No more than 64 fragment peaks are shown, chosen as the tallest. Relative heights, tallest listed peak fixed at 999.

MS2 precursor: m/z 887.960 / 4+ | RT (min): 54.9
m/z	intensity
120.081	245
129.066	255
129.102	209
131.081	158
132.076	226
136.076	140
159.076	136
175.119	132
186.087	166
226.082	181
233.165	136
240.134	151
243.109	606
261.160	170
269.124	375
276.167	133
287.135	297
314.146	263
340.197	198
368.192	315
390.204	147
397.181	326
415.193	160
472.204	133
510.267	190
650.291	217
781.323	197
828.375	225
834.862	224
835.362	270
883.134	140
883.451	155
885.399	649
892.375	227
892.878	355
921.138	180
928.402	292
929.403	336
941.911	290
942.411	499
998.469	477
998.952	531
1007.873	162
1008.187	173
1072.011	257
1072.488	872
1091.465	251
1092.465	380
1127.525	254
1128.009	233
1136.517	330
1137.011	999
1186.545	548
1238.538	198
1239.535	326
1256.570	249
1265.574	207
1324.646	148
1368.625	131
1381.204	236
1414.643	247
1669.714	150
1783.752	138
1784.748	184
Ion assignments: {"y1": 175.119, "y3": 472.204, "y7": 828.375, "y8": 885.399, "y9": 998.469, "y10": 1127.525, "y11": 1256.570, "y13": 1414.643, "y25+++": 883.134, "y27++": 1381.204, "y27+++": 921.138, "b2": 243.109, "b3": 314.146, "b4": 415.193, "y11-H2O": 1238.538, "y11-NH3": 1239.535, "b2-NH3": 226.082, "b4-H2O": 397.181, "b5-H2O": 510.267, "prec-H2O++++": 883.451, "internal-GGA": 186.087, "immonium F": 120.081}
Putative peptide: NQATIFLGGPPLVK(+57.02)AATGEVISAEELGGAEVHC(+57.02)R
Match probability: 25%
Alternative assignments: NQATIFLGGPPLVKAATGE(+57.02)VISAEELGGAEVHC(+57.02)R (confidence 5%)
Too few site-determining ions to place the modification firmly.

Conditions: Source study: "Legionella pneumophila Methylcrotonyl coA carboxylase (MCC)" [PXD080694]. The study's record names Legionella pneumophila subsp. pneumophila and Legionella pneumophila subsp. pneumophila str. Philadelphia 1. Sample details: strain: Philadelphia 1 (ATCC 33152); extract: StrepXT affinity purification, SDS-PAGE gel band. Enzyme used for proteolysis: trypsin. Mass spectrometer used: Orbitrap Exploris 240.